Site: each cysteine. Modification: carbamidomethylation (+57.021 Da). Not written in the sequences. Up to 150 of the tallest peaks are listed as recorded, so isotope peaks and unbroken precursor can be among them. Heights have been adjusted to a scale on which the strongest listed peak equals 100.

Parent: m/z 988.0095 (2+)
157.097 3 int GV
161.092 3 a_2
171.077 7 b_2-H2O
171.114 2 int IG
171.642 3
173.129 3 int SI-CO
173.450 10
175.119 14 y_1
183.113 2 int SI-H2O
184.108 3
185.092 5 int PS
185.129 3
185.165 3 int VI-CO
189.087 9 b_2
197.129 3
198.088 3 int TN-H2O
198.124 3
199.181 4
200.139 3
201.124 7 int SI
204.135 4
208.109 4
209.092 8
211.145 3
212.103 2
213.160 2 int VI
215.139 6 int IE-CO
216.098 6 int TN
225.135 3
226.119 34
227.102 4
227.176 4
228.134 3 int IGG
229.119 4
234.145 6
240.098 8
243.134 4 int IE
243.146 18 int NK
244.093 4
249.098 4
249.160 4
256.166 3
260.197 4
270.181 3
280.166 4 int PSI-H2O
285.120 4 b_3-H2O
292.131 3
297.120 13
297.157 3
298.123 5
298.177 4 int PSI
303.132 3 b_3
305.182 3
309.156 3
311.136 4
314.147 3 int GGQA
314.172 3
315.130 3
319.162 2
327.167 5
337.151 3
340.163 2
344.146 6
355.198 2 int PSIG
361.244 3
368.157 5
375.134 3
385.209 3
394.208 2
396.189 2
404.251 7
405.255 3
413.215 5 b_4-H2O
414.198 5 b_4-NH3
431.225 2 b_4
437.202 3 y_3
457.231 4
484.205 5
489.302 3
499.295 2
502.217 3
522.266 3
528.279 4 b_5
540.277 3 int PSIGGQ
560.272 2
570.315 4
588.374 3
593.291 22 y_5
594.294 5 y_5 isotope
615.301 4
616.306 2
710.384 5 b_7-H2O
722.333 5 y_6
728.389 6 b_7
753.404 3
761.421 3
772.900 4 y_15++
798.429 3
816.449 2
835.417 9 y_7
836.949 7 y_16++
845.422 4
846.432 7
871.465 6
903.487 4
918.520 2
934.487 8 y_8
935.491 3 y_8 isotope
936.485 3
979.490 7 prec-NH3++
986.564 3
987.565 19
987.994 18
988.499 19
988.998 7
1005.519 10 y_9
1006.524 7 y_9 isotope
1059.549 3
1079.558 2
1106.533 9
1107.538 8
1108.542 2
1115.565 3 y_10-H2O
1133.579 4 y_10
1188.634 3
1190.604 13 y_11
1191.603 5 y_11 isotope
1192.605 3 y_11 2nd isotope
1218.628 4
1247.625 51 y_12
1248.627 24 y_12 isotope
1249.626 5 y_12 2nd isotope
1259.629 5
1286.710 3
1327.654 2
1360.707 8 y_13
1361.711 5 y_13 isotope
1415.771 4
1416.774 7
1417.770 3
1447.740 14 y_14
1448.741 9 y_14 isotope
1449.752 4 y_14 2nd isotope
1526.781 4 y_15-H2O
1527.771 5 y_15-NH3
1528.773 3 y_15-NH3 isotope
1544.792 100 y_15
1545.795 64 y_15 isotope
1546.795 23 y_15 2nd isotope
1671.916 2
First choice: STNKPSIGGQAVIEGVMMR (prob. 99%)
Modified residues: none
Elemental formula: C82H143N25O27S2
Theoretical neutral mass: 1974.0027 Da
Precursor mass error: +0.9 ppm
Measured neutral mass: 1974.004 Da
Stretches of unproven order: S1-T2, G15-V16

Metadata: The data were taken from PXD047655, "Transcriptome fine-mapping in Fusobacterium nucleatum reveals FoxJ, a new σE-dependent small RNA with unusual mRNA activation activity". Source organism: Fusobacterium nucleatum subsp. nucleatum ATCC 23726. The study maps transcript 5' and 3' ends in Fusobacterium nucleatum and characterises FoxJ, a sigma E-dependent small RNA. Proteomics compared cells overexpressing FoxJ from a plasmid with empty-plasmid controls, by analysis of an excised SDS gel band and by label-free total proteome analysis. Gel band excision with in-gel trypsin digestion, or reduction/alkylation, acetone precipitation, Lys-C/trypsin digestion of total protein; nanoLC-MS/MS on Orbitrap Fusion ETD with EASY-nLC 1000; MaxQuant label-free quantification. The sample: strain: ATCC 23726; material: cells; genome: NZ_CP028109.1. For digestion, trypsin was used. Instrument: Orbitrap Fusion, HCD.